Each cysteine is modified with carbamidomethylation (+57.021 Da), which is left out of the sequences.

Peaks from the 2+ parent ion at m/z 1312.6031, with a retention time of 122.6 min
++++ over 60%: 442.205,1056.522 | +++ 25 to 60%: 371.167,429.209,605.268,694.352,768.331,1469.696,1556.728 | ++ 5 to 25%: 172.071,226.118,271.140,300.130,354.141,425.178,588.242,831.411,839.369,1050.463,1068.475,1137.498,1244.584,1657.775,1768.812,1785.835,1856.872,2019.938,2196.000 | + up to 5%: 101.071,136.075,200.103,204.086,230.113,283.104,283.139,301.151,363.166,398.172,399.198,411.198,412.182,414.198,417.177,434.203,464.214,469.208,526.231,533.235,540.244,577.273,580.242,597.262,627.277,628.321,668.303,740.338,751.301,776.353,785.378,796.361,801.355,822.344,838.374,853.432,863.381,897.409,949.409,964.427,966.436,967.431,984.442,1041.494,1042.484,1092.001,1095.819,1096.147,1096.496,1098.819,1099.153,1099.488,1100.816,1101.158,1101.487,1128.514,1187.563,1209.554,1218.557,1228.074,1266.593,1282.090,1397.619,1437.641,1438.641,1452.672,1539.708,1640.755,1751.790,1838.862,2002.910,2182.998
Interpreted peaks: 429.209 y4, 694.352 y7 +PPA, 831.411 y8 +H, 1056.522 y10 +PQ, 1187.563 y11 +M, 1244.584 y12 +G, 1469.696 y14 +PQ, 1556.728 y15 +S, 1657.775 y16 +T, 1785.835 y17 +Q, 1856.872 y18 +A, 2019.938 y19 +Y, 2182.998 y20 +Y, 1092.001 y20++, 172.071 b1 +(carb)-Q, 300.130 b2 +Q, 371.167 b3 +A, 442.205 b4 +A, 605.268 b5 +Y, 768.331 b6 +Y, 839.369 b7 +A, 967.431 b8 +Q, 1068.475 b9 +T, 1437.641 b13, 2196.000 b20, 411.198 y4-H2O, 412.182 y4-NH3, 1452.672 y14-NH3, 1539.708 y15-NH3, 1640.755 y16-NH3, 1768.812 y17-NH3, 1838.862 y18-H2O, 2002.910 y19-NH3, 1218.557 y23-NH3++, 283.104 b2-NH3, 354.141 b3-NH3, 425.178 b4-NH3, 588.242 b5-NH3, 751.301 b6-NH3, 822.344 b7-NH3, 949.409 b8-H2O, 1050.463 b9-H2O, 1137.498 b10-H2O, 577.273 a5, 740.338 a6, 200.103 internal QA, 226.118 internal PQ, 230.113 internal QT, 271.140 internal QAA, 283.139 internal PQG, 301.151 internal AQT, 363.166 internal YAQ, 398.172 internal AYY, 414.198 internal QTSP, 434.203 internal QAAY, 464.214 internal YAQT, 469.208 internal AAYY, 526.231 internal YYAQ, 628.321 internal PQHPPA, 101.071 imm. Q, 136.075 imm. Y, 1438.641 b13 M+1
Proposed peptide: (carb)-QQAAYYAQTSPQGMPQHPPAPQGQ
Probability: 0.99
Lower-ranked matches: none in contention
Chemical formula: C113H166N34O37S; Mass error: +1.6 ppm; Bonds covered: 16 of 23; Neutral mass: 2623.192 Da; Order not fixed by the main ion series: P11-Q12, P15-Q16, P18-A20, P21-Q24

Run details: In terms of species, the sample is from Homo sapiens. Conditions of this sample: material: cells; strain: 143B.TK- and its rho0 derivative (mixed); method: SILAC labelling, Q Exactive; silac mix: rho0 cells versus parental 143B.TK- cells. Precursor fragmentation: HCD.